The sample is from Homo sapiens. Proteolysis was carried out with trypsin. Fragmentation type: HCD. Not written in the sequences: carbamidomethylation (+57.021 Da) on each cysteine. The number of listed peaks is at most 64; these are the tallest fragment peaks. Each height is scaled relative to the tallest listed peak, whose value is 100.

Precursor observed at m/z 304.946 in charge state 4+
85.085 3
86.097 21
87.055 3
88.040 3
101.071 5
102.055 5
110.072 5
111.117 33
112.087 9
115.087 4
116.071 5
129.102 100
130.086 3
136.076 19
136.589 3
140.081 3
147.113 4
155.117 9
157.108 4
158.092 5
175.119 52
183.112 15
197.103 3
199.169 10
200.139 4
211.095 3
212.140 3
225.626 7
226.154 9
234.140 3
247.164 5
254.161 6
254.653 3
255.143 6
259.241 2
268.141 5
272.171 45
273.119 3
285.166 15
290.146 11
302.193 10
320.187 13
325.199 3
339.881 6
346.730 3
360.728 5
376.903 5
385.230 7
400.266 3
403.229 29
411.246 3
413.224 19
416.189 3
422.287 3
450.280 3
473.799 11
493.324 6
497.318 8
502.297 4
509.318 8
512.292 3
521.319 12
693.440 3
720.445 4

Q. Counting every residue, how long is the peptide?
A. It has 11 residues.

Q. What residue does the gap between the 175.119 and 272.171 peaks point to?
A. The interval measures 97.052 and matches proline (P), residue mass 97.053.

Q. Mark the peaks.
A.
y1+	175.119
y2+	272.171
b2-NH3+	183.112
y8++	473.799
b6-H2O++	302.193
imm(R-NH3)	112.087
y4+	497.318
y9++	509.318
y2-H2O+	254.161
y2-NH3+	255.143
y9+++	339.881
b7++	360.728
y1-NH3+	158.092
b7+	720.445
b2+	200.139
y1-H2O+	157.108
y2++	136.589
y6+	693.440
y3+	400.266
PRPV internal	450.280
APR internal	325.199

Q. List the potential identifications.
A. AKAPRPVPKPR (confidence 99%)

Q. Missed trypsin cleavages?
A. 1, C-terminal to K2.